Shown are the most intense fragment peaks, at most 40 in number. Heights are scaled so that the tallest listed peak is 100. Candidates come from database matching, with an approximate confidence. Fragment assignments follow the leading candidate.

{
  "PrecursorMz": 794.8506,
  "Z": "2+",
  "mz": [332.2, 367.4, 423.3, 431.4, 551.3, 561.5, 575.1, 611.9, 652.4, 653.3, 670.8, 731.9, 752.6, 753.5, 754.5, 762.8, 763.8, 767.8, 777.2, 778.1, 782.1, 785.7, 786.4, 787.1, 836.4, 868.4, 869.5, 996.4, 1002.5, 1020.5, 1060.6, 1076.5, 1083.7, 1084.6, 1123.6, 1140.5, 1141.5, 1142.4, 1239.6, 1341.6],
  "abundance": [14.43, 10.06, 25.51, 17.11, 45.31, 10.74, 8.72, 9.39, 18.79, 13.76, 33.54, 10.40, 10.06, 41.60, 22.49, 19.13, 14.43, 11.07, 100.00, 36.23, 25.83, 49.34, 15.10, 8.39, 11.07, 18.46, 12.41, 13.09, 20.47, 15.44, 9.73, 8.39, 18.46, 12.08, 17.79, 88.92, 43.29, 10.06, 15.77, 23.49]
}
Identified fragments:
332.2: b3-18
423.3: y3
431.4: b4-18
551.3: y5
575.1: b6-18
652.4: y6
670.8: y13^2+
753.5: y7
754.5: y7 isotope
785.7: precursor-18^2+
836.4: b8
868.4: y8
869.5: y8 isotope
996.4: y9
1020.5: b10-18
1083.7: y10
1084.6: y10 isotope
1123.6: y11-17
1140.5: y11
1141.5: y11 isotope
1239.6: y12
Proposed sequence: M(ox)TTVGSQDTTGAM(ox)TR (99%)
Backbone bonds with an ion: 10 of 14
Observed mass: 1587.687 Da
Order not shown by the fragments: M1-T2, G11-A12, M13-R15

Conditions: The study covers Bathymodiolus thermophilus and Bathymodiolus azoricus. The sample: material: gill tissue. The peptides result from digestion with trypsin. Fragment m/z values are accurate only to about 0.5.